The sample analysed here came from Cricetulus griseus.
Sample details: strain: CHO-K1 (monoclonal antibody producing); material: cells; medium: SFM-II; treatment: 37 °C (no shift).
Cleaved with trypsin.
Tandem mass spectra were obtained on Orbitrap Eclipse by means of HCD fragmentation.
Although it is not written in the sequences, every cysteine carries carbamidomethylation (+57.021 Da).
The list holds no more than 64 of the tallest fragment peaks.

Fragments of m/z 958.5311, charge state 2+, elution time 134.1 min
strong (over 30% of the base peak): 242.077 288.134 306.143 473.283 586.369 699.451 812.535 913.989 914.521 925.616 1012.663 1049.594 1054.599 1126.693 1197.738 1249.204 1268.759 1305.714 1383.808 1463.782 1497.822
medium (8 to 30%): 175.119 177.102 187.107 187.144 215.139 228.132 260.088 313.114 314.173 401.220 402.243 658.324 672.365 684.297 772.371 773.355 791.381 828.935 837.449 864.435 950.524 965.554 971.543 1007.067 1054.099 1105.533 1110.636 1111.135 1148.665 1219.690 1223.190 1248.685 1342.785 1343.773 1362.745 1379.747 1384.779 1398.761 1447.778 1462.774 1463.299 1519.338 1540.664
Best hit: GFTLNDAANSLLIIAQVR (0.99)
Elemental formula: C85H142N24O26; Bond coverage: 14 of 17; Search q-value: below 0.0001
Interpreted peaks: 175.12 is y1 | 177.10 is a2 | 187.14 is TL-CO internal | 215.14 is TL internal | 228.13 is LN internal | 288.13 is b3-H2O | 306.14 is b3 | 401.22 is b4-H2O | 402.24 is y3 | 473.28 is y4 | 586.37 is y5 | 699.45 is y6 | 772.37 is b8-H2O | 773.36 is b8-NH3 | 812.54 is y7 | 925.62 is y8 | 1012.66 is y9 | 1126.69 is y10 | 1197.74 is y11 | 1268.76 is y12 | 1383.81 is y13 | 1497.82 is y14